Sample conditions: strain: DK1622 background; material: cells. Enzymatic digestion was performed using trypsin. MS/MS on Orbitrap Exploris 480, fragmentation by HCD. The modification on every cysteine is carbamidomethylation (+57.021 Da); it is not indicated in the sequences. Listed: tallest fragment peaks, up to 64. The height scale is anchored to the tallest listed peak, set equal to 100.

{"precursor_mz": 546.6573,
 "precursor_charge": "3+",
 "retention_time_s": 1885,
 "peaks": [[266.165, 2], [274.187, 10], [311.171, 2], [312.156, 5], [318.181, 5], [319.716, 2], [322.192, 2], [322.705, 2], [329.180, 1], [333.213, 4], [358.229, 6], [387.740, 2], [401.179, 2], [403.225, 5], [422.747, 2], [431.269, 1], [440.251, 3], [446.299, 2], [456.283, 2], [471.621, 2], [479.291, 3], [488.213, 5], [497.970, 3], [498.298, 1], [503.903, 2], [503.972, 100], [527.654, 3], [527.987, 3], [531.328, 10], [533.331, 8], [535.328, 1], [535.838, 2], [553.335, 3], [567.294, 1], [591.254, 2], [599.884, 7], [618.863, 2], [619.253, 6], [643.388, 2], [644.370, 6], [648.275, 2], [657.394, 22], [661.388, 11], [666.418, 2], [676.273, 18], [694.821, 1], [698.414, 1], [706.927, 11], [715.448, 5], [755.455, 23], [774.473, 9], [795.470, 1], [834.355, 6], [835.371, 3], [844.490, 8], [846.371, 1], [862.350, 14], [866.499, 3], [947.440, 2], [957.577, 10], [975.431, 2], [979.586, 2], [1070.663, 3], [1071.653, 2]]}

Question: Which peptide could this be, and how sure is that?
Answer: GAPVDKIIEAIKEVR (prob. 0.99)

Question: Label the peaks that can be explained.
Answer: 266.165: y4^2; 274.187: y2; 312.156: internal PVD; 322.705: y5^2; 358.229: y6^2; 403.225: y3; 422.747: y7^2; 440.251: internal PVDK; 456.283: internal VDKI; 471.621: y12^3; 479.291: y8^2; 503.972: y13^3; 527.654: y14^3; 527.987: y14^3+i; 531.328: y4; 535.838: y9^2; 553.335: internal PVDKI; 599.884: y10^2; 657.394: y11^2; 666.418: internal PVDKII; 698.414: y6-NH3; 706.927: y12^2; 715.448: y6; 755.455: y13^2; 844.490: y7; 957.577: y8; 1070.663: y9
Looks chimeric with: RDESMGWLQSIVSK/3 at m/z 545.94, with 333.213: y3; 401.179: b3; 446.299: y4; 488.213: b4; 533.331: y5; 619.253: b5; 661.388: y6; 676.273: b6; 774.473: y7; 862.350: b7; 975.431: b8